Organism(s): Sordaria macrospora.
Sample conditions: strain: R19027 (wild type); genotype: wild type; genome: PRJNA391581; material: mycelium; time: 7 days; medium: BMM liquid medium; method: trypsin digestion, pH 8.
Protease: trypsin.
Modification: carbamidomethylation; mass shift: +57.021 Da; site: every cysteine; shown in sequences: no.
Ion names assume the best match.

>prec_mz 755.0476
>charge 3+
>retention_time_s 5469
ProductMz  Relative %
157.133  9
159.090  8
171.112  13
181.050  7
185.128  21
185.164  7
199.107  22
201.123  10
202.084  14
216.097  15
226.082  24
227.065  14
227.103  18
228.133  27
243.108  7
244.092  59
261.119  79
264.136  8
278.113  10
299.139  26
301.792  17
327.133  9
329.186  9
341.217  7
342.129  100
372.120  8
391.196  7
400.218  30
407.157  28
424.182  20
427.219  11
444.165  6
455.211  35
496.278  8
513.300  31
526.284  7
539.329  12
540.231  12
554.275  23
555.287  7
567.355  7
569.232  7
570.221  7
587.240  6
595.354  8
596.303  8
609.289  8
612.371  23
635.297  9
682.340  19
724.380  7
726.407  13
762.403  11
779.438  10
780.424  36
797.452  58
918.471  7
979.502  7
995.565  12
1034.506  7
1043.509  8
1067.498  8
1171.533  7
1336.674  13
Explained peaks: 261.119 = y2 +NQ | 424.182 = y3 +Y | 587.240 = y4 +Y | 1171.533 = y9 | 185.128 = b2 +LA | 400.218 = b4 +TN | 513.300 = b5 +L | 612.371 = b6 +V | 726.407 = b7 +N | 797.452 = b8 +A | 1336.674 = b13 | 243.108 = y2-18 | 244.092 = y2-17 | 407.157 = y3-17 | 569.232 = y4-18 | 570.221 = y4-17 | 496.278 = b5-17 | 779.438 = b8-18 | 780.424 = b8-17 | 157.133 = a2 | 171.112 = int PT-28 | 199.107 = int PT | 216.097 = int TN | 227.103 = int PE | 228.133 = int NL | 278.113 = int YN | 299.139 = int YY-28 | 327.133 = int YY | 341.217 = int LVQ | 342.129 = int PED | 391.196 = int VQY | 455.211 = int PEDL | 540.231 = int PTPED | 682.340 = int PEDLVQ
Suggested sequence: LATNLVNAPTPEDLVQYYNQ
Match confidence: almost certain, 99%
Runners-up: none
Elemental formula: C101H155N25O34
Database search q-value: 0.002
Protein: Phosphoacetylglucosamine mutase (SMACR_05188, A0A8S8ZSI7)
Location: 96-115
Precursor neutral mass: 2262.121 Da
Order not fixed by the main ion series: L1-A2, T3-N4, P9-P11, E12-D13, L14-Q16, N19-Q20